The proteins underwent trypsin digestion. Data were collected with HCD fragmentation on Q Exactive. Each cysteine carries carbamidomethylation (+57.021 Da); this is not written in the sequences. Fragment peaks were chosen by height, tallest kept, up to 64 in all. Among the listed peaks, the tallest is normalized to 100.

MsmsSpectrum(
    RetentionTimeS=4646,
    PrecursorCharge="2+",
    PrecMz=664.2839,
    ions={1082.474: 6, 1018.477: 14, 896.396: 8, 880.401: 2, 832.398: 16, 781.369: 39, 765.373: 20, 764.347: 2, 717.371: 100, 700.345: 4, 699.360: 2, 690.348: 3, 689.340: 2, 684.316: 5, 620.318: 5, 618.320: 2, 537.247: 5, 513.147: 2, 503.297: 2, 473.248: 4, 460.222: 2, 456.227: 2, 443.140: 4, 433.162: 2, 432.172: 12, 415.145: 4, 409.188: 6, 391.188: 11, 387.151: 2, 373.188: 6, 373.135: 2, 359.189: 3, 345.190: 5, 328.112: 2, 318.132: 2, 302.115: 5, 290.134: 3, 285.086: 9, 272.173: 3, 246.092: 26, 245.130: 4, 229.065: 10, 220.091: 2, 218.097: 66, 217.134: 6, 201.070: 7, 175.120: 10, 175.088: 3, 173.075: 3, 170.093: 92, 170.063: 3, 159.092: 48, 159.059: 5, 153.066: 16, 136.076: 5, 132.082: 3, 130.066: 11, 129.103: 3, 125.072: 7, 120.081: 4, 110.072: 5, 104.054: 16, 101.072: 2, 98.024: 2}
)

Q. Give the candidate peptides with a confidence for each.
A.
1. NMWDPFQSM(ox)R - almost certain

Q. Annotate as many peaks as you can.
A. 175.120 (y_1 +R) | 409.188 (y_3 +SM(ox)) | 537.247 (y_4 +Q) | 684.316 (y_5 +F) | 781.369 (y_6 +P) | 391.188 (y_6^2) | 896.396 (y_7 +D) | 1082.474 (y_8 +W) | 246.092 (b_2 +NM) | 432.172 (b_3 +W) | 345.190 (y_3-CH4SO) | 473.248 (y_4-CH4SO) | 620.318 (y_5-CH4SO) | 717.371 (y_6-CH4SO) | 764.347 (y_6-NH3) | 359.189 (y_6-CH4SO^2) | 832.398 (y_7-CH4SO) | 1018.477 (y_8-CH4SO) | 229.065 (b_2-NH3) | 415.145 (b_3-NH3) | 218.097 (a_2) | 217.134 (int PF-CO) | 245.130 (int PF) | 302.115 (int WD) | 373.188 (int PFQ) | 460.222 (int PFQS) | 101.072 (Imm-Q) | 104.054 (Imm-M) | 120.081 (Imm-F) | 159.092 (Imm-W)

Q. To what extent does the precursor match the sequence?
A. The error is +3.6 ppm, given a calculated m/z of 664.2815.

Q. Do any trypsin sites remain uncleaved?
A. No missed sites.